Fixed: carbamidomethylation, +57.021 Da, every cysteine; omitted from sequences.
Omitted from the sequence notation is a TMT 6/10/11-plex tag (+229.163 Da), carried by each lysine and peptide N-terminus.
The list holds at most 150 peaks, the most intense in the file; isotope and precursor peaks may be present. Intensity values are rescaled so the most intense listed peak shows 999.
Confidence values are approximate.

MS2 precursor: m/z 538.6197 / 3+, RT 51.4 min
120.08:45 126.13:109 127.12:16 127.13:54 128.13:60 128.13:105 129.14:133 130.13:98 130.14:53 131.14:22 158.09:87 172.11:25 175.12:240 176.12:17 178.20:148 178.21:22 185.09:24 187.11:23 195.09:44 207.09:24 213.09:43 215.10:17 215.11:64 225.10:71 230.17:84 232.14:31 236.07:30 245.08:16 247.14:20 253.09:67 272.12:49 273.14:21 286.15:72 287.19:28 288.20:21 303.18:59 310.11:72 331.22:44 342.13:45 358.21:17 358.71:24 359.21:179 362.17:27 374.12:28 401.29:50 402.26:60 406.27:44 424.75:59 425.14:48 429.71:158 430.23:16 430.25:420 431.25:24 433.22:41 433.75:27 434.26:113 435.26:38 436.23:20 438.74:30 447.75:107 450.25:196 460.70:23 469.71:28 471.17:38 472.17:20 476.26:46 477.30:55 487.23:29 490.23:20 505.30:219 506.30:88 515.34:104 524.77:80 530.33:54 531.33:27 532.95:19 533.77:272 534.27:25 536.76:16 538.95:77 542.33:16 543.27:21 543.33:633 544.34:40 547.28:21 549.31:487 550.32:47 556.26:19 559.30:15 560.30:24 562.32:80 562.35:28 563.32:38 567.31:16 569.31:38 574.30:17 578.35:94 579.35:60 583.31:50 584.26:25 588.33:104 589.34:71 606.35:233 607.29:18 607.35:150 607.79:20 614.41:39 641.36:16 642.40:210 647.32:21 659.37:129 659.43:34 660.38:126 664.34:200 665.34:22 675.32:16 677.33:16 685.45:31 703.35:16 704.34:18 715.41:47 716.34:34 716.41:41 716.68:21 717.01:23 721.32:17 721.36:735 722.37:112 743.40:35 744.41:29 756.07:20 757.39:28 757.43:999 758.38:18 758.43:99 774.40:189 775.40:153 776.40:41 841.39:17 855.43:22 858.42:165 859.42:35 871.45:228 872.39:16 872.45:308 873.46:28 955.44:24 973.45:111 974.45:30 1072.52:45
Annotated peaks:
- 175.12: y_1+
- 606.35: b_4+
- 871.45: y_7+
- 505.30: b_3+
- 664.34: y_11++
- 774.40: y_6+
- 775.40: y_6+ isotope
- 607.35: b_4+ isotope
- 129.14: reporter ion
- 659.37: y_5+
- 434.26: b_2+
- 126.13: reporter ion
- 128.13: reporter ion
- 588.33: b_4-H2O+
- 130.13: reporter ion
- 578.35: a_4+
- 506.30: b_3+ isotope
- 158.09: y_1-NH3+
- 230.17: tag ion
- 589.34: b_4-H2O+ isotope
- 579.35: a_4+ isotope
- 128.13: reporter ion
- 477.30: a_3+
- 127.13: reporter ion
- 530.33: y_4+
- 130.14: reporter ion
- 401.29: y_3+
- 715.41: a_5+
- 342.13: int(PDE)
- 120.08: imm. F
- 406.27: a_2+
- 716.41: a_5+ isotope
- 776.40: y_6+ 2nd isotope
- 435.26: b_2+ isotope
- 471.17: int(PDEE)
- 743.40: b_5+
- 744.41: b_5+ isotope
- 374.12: int(DEE)
- 287.19: b_1+
- 531.33: y_4+ isotope
- 584.26: int(PDEEL)
- 131.14: reporter ion
- 288.20: y_2+
- 607.79: b_9++ isotope
- 472.17: int(PDEE) isotope
- 436.23: y_7++
- 532.95: prec-NH3+++
- 607.29: b_9++
- 176.12: y_1+ isotope
- 641.36: y_5-H2O+
- 127.12: reporter ion
What it could be:
  GFATHPDEELLR (confidence 99%)
PTMs: only the fixed ones; Formula: C69[13C]4H113N18[15N]O22; Monoisotopic mass: 1612.8412 Da; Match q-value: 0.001; Source protein: Microsomal triglyceride transfer protein large subunit (Mttp, O08601); Organism: Mus musculus; Order taken from the database: none

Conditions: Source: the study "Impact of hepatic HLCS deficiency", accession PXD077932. Taxonomy: Mus musculus. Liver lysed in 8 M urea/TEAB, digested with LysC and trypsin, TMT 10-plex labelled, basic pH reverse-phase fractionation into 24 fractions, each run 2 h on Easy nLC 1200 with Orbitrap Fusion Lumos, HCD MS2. Conditions of this sample: run type: fraction series; material: liver; genotype: Hlcs floxed; time: 24 h fasted; tmt mix: eGFP-injected control and iCre-injected Hlcs liver knockout; fraction: 18. Digestion of the proteins employed trypsin. Measured on Orbitrap Fusion Lumos (HCD).